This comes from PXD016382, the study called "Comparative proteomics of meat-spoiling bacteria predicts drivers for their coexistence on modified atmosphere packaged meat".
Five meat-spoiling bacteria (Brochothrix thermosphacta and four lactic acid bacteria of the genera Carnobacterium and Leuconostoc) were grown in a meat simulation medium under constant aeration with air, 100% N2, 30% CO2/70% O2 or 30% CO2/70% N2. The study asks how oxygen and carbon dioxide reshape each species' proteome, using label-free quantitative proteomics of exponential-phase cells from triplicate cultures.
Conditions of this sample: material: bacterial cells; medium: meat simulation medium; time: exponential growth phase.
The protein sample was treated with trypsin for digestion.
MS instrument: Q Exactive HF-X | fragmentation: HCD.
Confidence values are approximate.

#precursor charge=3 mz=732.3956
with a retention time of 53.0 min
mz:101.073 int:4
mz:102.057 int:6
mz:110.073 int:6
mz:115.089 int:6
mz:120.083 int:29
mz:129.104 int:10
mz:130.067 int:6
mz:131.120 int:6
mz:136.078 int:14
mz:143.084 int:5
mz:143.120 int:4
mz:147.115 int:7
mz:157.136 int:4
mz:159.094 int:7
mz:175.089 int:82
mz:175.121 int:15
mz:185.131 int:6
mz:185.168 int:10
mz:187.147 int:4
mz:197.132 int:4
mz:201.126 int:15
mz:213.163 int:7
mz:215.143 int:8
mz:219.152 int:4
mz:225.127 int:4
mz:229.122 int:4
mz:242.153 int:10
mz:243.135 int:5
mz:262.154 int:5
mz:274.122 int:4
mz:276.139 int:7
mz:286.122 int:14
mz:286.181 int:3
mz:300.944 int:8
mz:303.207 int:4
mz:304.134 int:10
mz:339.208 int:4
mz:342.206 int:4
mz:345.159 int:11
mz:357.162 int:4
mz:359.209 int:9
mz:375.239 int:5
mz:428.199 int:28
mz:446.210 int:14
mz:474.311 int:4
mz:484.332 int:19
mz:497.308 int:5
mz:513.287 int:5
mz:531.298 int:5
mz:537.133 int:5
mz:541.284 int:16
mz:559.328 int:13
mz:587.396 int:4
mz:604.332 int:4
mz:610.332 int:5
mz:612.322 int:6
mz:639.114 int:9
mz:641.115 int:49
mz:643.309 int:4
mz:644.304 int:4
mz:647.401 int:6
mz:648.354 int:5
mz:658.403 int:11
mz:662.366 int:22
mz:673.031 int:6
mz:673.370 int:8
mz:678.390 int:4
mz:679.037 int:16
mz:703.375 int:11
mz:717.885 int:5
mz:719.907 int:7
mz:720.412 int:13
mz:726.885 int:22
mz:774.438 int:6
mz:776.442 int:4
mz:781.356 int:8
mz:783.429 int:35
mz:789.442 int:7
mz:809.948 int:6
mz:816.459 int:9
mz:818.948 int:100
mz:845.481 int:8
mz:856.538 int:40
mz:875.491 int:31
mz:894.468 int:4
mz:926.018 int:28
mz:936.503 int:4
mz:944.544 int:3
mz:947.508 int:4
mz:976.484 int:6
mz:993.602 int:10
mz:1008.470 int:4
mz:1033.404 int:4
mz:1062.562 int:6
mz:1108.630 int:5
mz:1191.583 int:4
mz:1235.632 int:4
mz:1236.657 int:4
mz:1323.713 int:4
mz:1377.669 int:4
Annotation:
* 175.121 = y1+
* 262.154 = y2+
* 375.239 = y3+
* 474.311 = y4+
* 587.396 = y5+
* 856.538 = y8+
* 993.602 = y9+
* 497.308 = y9++
* 1108.630 = y10+
* 1323.713 = y12+
* 662.366 = y12++
* 726.885 = y13++
* 783.429 = y14++
* 818.948 = y15++
* 875.491 = y16++
* 926.018 = y17++
* 1062.562 = y19++
* 143.084 = b2+
* 345.159 = b3+
* 446.210 = b4+
* 610.332 = y11-NH3++
* 717.885 = y13-H2O++
* 809.948 = y15-H2O++
* 428.199 = b4-H2O+
* 541.284 = b5-H2O+
* 612.322 = b6-H2O+
* 115.089 = a2+
* 157.136 = int(IA-CO)
* 185.131 = int(IA)
* 185.168 = int(LV-CO)
* 187.147 = int(TI-CO)
* 197.132 = int(TI-H2O)
* 201.126 = int(LS)
* 213.163 = int(LV)
* 215.143 = int(TI)
* 225.127 = int(LE-H2O)
* 243.135 = int(LE)
* 274.122 = int(AW[+15.9949])
* 276.139 = int(W[+15.9949]T-CO)
* 286.122 = int(W[+15.9949]T-H2O)
* 286.181 = int(TIA)
* 304.134 = int(W[+15.9949]T)
* 101.073 = immonium Q
* 102.057 = immonium E
* 110.073 = immonium H
* 159.094 = immonium W
Top candidate: AAW[+15.9949]TIALESQDHPTALVLSR (highly likely, 90%)
Mods: oxidation on W3; Error: +12.2 ppm; Matched intensity: 53%; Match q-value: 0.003; From protein: Transketolase (tkt, A0A1D2K664); Location: 500-519; Species: Brochothrix thermosphacta; Measured neutral mass: 2194.165 Da; Residues the ladder does not order: S9-Q10, P13-A15